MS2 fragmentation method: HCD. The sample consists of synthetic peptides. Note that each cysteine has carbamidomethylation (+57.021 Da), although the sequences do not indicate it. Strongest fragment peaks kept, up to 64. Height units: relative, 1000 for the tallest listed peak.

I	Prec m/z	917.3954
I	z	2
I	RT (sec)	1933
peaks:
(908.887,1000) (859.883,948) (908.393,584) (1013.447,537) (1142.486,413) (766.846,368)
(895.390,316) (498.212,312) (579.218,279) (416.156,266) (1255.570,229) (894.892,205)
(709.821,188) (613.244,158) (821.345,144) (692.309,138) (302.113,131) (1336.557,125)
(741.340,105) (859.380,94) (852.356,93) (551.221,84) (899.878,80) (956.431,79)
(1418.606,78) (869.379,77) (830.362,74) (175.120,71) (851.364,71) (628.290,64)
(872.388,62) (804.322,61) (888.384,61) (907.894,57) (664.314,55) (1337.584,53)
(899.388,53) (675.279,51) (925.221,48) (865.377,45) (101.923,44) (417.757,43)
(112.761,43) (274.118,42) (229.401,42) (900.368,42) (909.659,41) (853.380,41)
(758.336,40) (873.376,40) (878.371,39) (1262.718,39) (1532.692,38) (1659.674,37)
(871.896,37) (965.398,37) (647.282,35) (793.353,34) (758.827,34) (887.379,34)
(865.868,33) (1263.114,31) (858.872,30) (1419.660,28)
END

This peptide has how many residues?
A total of 14 residues.

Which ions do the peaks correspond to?
175.12: y1, 498.21: y3, 613.24: y4, 741.34: y5, 956.43: y7, 1013.45: y8, 1142.49: y9, 1255.57: y10, 628.29: y10++, 709.82: y11++, 1532.69: y12, 766.85: y12++, 859.88: y13++, 302.11: b2, 416.16: b3, 579.22: b4, 692.31: b5, 821.35: b6, 878.37: b7, 965.40: b8, 1659.67: b13, 852.36: y6-NH3, 758.34: y12-NH3++, 851.36: y13-NH3++, 675.28: b5-NH3, 804.32: b6-NH3, 274.12: a2, 551.22: a4, 793.35: a6, 908.39: parent-H2O++, 908.89: parent-NH3++

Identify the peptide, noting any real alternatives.
DWNYLEGSQKDCYR
Reliability: 99%
Close rivals: -

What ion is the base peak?
m/z 908.887 is assigned as parent-NH3++, that is, the whole peptide after loss of ammonia.

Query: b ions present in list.
b2, b3, b4, b5, b6, b7, b8 and b13.

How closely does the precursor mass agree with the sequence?
Referenced to the computed m/z of 917.3967, the error is -1.4 ppm.